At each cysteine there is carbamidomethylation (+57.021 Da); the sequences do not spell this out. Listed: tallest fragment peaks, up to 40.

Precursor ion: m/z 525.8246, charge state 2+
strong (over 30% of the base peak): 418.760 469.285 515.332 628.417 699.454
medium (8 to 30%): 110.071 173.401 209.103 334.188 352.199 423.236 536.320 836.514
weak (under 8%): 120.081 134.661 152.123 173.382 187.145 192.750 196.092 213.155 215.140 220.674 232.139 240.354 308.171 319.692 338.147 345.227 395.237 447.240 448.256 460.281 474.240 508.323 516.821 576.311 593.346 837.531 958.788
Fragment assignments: 232.139 is y2; 345.227 is y3; 515.332 is y5; 628.417 is y6; 699.454 is y7; 836.514 is y8; 418.760 is y8^2; 469.285 is y9^2; 215.140 is b2; 352.199 is b3; 423.236 is b4; 536.320 is b5; 593.346 is b6; 460.281 is y9-18^2; 334.188 is b3-18; 187.145 is a2; 508.323 is a5; 516.821 is parent-18^2; 209.103 is int HA; 110.071 is immonium H
Top candidate: ITHALGILGR
Confidence: high, 99%
Alternative assignments: n/a
PTMs: none; Elemental formula: C47H83N15O12; Monoisotopic mass: 1049.6346 Da; Explained intensity: 81%; Backbone bonds with an ion: 8 of 9; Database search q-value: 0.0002; Taxon: Ferrimicrobium acidiphilum

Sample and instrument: The sample originates from Ferrimicrobium acidiphilum DSM 19497. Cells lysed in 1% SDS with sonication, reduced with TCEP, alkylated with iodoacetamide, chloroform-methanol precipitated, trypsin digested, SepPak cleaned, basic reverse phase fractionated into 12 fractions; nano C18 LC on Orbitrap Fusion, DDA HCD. Experimental condition: run type: fraction series; strain: DSM 19497; material: cells; fraction: basic reverse phase fraction 03. The proteins were cleaved with trypsin. Mass spectrometer: Orbitrap Fusion. Fragmentation method: HCD.